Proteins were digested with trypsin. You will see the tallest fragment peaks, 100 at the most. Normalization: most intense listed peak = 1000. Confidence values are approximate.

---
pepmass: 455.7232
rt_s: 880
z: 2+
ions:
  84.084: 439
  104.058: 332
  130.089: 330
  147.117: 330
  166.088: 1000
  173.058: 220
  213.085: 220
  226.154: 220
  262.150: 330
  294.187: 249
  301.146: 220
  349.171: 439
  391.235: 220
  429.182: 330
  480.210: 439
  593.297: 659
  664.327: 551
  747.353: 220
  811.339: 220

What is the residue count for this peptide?
8 residues in total.

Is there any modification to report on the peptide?
Yes, the following: oxidation on M2.

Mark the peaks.
349.171 y3
480.210 y4
593.297 y5
664.327 y6
130.089 y1-17

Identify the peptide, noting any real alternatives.
VM(+15.99)ALMSDK (99%)

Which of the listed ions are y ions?
y3, y4, y5 and y6.

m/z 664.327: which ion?
The ion at m/z 664.327 is y6, corresponding to the last 6 residues (ALMSDK), charge 1+.

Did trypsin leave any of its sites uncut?
No missed sites.